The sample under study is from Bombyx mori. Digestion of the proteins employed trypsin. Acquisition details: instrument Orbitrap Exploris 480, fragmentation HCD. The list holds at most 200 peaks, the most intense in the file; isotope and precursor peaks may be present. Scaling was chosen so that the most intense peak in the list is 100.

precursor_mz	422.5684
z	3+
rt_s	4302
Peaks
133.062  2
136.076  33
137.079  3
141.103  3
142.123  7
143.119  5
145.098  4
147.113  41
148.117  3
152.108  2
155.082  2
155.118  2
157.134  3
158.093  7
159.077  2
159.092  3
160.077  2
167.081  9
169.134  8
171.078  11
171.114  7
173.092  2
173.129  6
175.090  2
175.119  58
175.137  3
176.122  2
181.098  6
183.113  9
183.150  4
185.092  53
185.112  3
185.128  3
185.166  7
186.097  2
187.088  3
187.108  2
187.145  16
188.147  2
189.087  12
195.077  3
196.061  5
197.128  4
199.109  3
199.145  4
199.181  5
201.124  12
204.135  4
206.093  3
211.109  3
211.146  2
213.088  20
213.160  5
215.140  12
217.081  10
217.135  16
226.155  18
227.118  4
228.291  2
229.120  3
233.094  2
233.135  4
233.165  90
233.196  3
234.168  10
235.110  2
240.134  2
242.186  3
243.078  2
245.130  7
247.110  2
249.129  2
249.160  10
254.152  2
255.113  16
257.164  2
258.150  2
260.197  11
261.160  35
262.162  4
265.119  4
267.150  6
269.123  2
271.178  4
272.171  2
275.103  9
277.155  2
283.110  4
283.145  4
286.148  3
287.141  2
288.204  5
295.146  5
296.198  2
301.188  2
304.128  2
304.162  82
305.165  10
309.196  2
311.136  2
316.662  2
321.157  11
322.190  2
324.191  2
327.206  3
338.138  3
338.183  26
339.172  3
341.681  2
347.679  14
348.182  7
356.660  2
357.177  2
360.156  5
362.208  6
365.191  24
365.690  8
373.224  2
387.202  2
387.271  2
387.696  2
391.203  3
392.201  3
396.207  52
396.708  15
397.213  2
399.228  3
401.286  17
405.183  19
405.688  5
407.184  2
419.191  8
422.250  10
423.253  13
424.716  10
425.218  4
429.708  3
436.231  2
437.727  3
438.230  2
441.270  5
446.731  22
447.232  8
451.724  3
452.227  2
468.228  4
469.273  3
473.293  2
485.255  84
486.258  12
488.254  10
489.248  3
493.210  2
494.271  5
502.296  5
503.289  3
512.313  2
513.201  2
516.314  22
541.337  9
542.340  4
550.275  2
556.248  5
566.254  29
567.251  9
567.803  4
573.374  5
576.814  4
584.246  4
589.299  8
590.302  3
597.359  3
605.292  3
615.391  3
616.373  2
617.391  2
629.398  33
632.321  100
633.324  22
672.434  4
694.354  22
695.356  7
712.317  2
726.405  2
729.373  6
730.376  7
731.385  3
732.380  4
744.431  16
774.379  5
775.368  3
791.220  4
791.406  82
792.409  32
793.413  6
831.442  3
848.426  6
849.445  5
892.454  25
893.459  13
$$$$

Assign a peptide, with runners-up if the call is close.
IFITPKFDER (99%)

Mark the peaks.
158.093 → y1-NH3
175.119 → y1
176.122 → y1 13C
233.165 → a2
234.168 → a2 13C
261.160 → b2
262.162 → b2 13C
304.162 → y2
305.165 → y2 13C
327.206 → int TPK
347.679 → y5(2+)
348.182 → y5(2+) 13C
362.208 → int FIT
373.224 → int PKF
387.202 → y6-H2O(2+)
387.696 → y6-NH3(2+)
396.207 → y6(2+)
396.708 → y6(2+) 13C
397.213 → y6(2+) 13C2
419.191 → y3
437.727 → y7-H2O(2+)
438.230 → y7-H2O(2+) 13C
446.731 → y7(2+)
447.232 → y7(2+) 13C
488.254 → int PKFD
494.271 → y8-H2O(2+)
566.254 → y4
567.803 → y9-H2O(2+)
694.354 → y5
695.356 → y5 13C
774.379 → y6-NH3
791.406 → y6
792.409 → y6 13C
793.413 → y6 13C2
892.454 → y7
893.459 → y7 13C

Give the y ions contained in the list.
y1, y2, y3, y4, y5, y6 and y7.

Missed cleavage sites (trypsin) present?
Total missed: 1 (after K6).

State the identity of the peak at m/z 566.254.
The identity of the m/z 566.254 peak is y4: the last 4 residues (FDER), charge 1+.

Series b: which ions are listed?
b2.